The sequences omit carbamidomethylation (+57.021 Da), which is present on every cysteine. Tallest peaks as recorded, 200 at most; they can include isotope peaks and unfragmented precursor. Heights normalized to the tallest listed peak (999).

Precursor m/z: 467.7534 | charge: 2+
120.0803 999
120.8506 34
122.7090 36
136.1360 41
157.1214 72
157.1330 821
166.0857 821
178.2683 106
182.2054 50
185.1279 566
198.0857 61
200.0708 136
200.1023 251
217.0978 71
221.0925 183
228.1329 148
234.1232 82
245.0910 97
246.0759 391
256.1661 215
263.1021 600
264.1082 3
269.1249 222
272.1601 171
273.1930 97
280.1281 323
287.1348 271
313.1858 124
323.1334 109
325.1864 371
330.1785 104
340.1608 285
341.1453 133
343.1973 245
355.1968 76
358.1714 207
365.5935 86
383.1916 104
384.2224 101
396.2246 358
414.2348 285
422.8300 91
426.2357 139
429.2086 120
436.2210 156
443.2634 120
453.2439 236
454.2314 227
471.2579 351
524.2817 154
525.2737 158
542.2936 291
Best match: ALAQSAINF [0.99]
Intensity explained: 63%; Bond coverage: 7 of 8; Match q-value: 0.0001; From protein: 6-phosphogluconate dehydrogenase, decarboxylating (gnd, Q931R3); Organism: Staphylococcus aureus; Precursor neutral mass: 933.492 Da; Cleavage: one end was not made by the enzyme; Residues whose order the peaks leave open: A1-L2
Peak assignments:
m/z 120.0803: imm(F)
m/z 157.1330: a2
m/z 166.0857: y1
m/z 185.1279: b2
m/z 200.1023: AQ internal
m/z 228.1329: IN internal
m/z 256.1661: b3
m/z 263.1021: y2-NH3
m/z 264.1082: y2-NH3 iso1
m/z 269.1249: AQS-H2O internal
m/z 272.1601: SAI internal
m/z 280.1281: y2
m/z 287.1348: AQS internal
m/z 313.1858: LAQ internal
m/z 358.1714: AQSA internal
m/z 384.2224: b4
m/z 443.2634: a5
m/z 453.2439: b5-H2O
m/z 454.2314: b5-NH3
m/z 471.2579: b5
m/z 524.2817: b6-H2O
m/z 542.2936: b6

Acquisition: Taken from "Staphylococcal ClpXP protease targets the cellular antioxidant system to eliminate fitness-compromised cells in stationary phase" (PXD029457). In terms of species, the sample is from Staphylococcus aureus. 100 µg protein reduced (DTT), alkylated (iodoacetamide), trypsin digested, C18 cleaned; 500 ng on 50 cm PepMap C18 nanoLC, 155 min gradient; Orbitrap Fusion Lumos DDA, HCD, MS1 120k, MS2 30k. Enzymatic digestion was performed using trypsin. The mass spectrometer used for acquisition was Orbitrap Fusion Lumos.